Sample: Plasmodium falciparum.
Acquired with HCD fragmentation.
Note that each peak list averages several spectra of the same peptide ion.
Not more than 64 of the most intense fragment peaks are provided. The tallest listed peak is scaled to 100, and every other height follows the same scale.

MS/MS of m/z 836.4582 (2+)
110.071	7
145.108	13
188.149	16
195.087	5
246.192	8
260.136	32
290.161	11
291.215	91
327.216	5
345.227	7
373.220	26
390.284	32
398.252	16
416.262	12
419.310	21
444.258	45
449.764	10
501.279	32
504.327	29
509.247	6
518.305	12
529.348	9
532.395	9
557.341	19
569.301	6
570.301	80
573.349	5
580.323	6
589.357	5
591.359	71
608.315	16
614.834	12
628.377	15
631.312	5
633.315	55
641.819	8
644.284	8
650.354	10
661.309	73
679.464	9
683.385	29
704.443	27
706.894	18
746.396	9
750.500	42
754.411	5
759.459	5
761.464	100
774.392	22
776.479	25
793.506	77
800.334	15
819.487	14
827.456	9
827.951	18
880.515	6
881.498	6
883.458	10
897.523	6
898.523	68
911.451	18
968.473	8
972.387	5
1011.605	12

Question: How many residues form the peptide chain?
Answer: 13 amino acid residues.

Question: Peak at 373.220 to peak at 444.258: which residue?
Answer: The peaks are 71.038 apart, matching alanine (A) with residue mass 71.037.

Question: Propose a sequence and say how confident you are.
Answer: [iTRAQ4plex]-DLAGC[Carbamidomethyl]IHGLSNVK[iTRAQ4plex]
Match probability: 0.99
Competing matches: -

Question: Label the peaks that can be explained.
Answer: immonium H = 110.071, tag ion = 145.108, int HG = 195.087, b1 = 260.136, y1 = 291.215, a2 = 345.227, b2 = 373.220, y2 = 390.284, a3 = 416.262, b3 = 444.258, y7++ = 449.764, b4 = 501.279, y3 = 504.327, y4-H2O = 573.349, y4 = 591.359, y10++ = 614.834, a5 = 633.315, b11++ = 641.819, y11++ = 650.354, b5 = 661.309, y5 = 704.443, y12++ = 706.894, a6 = 746.396, y6 = 761.464, b6 = 774.392, parent-H2O++ = 827.456, parent-NH3++ = 827.951, y7-H2O = 880.515, y7-NH3 = 881.498, a7 = 883.458, y7 = 898.523, b7 = 911.451, b8 = 968.473, y8 = 1011.605

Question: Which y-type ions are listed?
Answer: y1, y2, y3, y4, y5, y6, y7, y8, y10, y11 and y12.

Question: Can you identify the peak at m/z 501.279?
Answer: Assignment for m/z 501.279: b4, i.e. the first 4 residues (DLAG), charge 1+.